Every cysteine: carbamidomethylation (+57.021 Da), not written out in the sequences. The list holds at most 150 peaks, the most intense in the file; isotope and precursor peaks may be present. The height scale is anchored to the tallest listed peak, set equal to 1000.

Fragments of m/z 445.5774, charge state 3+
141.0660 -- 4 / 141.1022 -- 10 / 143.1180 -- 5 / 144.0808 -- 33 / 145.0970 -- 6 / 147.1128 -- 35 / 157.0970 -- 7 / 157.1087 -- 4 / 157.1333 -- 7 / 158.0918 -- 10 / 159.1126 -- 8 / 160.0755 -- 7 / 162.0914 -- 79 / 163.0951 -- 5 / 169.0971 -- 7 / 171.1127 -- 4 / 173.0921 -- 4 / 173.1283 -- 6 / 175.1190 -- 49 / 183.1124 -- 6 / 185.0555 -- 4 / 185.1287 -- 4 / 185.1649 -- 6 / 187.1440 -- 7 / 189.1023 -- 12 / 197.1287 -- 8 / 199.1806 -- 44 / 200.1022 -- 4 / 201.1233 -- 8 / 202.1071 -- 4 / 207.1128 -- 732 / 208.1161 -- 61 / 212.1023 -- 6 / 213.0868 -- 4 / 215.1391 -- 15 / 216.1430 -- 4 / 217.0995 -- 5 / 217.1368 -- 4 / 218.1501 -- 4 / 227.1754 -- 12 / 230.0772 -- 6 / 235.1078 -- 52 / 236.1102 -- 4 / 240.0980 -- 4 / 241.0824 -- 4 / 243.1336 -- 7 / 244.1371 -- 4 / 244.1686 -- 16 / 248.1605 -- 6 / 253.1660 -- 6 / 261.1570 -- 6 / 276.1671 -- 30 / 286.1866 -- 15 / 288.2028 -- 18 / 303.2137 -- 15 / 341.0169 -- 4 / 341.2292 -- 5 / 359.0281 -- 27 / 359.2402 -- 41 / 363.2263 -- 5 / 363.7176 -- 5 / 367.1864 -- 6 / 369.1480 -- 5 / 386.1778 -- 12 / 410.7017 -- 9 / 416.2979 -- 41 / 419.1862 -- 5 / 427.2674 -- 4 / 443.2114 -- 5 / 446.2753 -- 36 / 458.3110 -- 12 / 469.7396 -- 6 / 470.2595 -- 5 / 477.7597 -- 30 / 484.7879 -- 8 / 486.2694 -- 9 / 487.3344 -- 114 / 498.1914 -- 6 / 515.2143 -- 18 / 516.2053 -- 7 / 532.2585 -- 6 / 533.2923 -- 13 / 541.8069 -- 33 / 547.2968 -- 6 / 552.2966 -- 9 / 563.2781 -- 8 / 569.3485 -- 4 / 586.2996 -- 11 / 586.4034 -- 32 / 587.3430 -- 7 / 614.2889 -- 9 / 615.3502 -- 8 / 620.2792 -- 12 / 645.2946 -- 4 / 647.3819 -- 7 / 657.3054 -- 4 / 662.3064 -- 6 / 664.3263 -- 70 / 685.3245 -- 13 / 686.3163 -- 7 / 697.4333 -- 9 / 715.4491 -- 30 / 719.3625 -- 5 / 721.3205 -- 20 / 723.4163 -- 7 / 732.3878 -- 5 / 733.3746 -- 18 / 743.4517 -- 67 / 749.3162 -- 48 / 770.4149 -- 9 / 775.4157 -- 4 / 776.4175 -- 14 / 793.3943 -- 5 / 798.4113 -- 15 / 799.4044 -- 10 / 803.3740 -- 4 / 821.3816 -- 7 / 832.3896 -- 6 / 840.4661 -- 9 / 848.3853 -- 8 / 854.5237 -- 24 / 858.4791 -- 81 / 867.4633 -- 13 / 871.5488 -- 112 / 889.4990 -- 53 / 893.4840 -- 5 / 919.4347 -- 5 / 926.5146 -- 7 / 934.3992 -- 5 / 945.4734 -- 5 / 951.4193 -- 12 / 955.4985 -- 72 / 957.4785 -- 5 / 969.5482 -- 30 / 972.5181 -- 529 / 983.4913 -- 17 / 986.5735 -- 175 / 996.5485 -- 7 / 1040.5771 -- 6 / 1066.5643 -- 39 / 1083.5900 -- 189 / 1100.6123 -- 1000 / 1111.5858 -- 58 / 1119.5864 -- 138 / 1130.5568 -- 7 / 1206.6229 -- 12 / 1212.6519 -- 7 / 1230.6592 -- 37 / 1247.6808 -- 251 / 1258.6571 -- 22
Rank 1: SFNDREVAIRK [confident]
PTMs: none | Elemental formula: C57H95N19O18 | Protein match: DUF4362 domain-containing protein (y62h9a.4, Q9XWT4) | Location: 187-197 | Taxon: Caenorhabditis elegans | Observed mass: 1333.710 Da | Order not shown by the fragments: none
Peak annotations: 143.12 int. VA-CO | 147.11 y1 | 157.13 int. AI-CO | 171.11 int. VA | 185.13 int. AI | 207.11 a2 | 208.12 a2 M+1 | 217.10 b2-H2O | 230.08 int. ND | 235.11 b2 | 236.11 b2 M+1 | 244.17 y4 2+ | 286.19 y2-NH3 | 303.21 y2 | 341.23 int. AIR | 386.18 int. NDR | 416.30 y3 | 427.27 y7-H2O 2+ | 484.79 y8-H2O 2+ | 487.33 y4 | 541.81 y9-H2O 2+ | 586.30 b10-NH3 2+ | 586.40 y5 | 620.28 b5 | 697.43 y6-H2O | 715.45 y6 | 749.32 b6 | 848.39 b7 | 854.52 y7-NH3 | 871.55 y7 | 919.43 b8 | 969.55 y8-NH3 | 986.57 y8 | 1083.59 y9-NH3 | 1100.61 y9 | 1230.66 y10-NH3 | 1247.68 y10

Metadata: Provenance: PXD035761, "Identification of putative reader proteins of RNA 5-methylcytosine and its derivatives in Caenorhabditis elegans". Organism: Caenorhabditis elegans. Whole-worm lysate pulldown with biotinylated modified RNA baits; TCEP reduction, iodoacetamide alkylation, Lys-C/trypsin digestion, C18 desalting; nano RP-LC (50 cm EASY-Spray C18, 4 h gradient) on Q Exactive, DDA top-15 HCD; MaxQuant, iBAQ. Sample conditions: material: whole worm lysate, RNA bait pulldown; time: gravid adult; medium: NGM plates with E. coli HB101. Digestion was done with trypsin. Note that the instrument was Q Exactive. Multiply charged fragments may be listed at their singly charged m/z, since the data were charge-deconvoluted.